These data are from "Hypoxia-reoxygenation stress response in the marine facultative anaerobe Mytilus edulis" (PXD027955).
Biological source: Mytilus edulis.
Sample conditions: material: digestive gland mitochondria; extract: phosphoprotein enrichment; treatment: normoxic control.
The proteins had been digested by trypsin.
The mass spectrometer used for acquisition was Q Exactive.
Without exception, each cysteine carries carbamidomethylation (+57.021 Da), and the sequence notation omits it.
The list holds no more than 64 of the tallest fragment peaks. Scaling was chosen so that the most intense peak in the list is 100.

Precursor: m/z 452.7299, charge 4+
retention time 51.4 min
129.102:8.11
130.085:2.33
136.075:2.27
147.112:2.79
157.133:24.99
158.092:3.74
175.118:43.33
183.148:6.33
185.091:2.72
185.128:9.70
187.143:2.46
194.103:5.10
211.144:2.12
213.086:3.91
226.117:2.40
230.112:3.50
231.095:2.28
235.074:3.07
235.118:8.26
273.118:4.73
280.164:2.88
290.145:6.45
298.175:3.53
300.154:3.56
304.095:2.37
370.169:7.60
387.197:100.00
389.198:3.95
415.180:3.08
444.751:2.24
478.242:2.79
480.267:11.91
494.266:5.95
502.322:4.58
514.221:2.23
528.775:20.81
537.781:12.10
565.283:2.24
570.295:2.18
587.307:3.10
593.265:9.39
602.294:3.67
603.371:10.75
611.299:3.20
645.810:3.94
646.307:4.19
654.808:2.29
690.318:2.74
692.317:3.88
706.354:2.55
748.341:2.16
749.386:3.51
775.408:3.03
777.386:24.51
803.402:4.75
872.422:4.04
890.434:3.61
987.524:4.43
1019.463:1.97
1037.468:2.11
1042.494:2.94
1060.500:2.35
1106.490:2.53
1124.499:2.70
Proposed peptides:
1. ALDDKPHPISM[Oxidation]SLPDR: near certain, 99%
Molecular formula: C77H126N22O26S | Precursor mass error: -1.6 ppm | Bonds covered: 11 of 15 | From protein: DUOX (MEDL_49122, A0A8S3TSJ0) | Location: 196-211 | Organism: Mytilus edulis | Measured neutral mass: 1806.890 Da
Ions assigned:
mz,ion
175.118,y1
290.145,y2
387.197,y3
194.103,y3²⁺
587.307,y5
185.128,b2
300.154,b3
415.180,b4
777.386,b7
389.198,b7²⁺
987.524,b9
494.266,b9²⁺
537.781,b10²⁺
611.299,b11²⁺
654.808,b12²⁺
158.092,y1-NH3
273.118,y2-NH3
370.169,y3-NH3
528.775,b10-H2O²⁺
602.294,b11-H2O²⁺
645.810,b12-H2O²⁺
646.307,b12-NH3²⁺
157.133,a2
749.386,a7
183.148,int PI-CO
185.091,int PD-CO
211.144,int PI
213.086,int PD
235.074,int SM[Oxidation]
235.118,int PH
280.164,int PIS-H2O
298.175,int PIS
478.242,int DKPH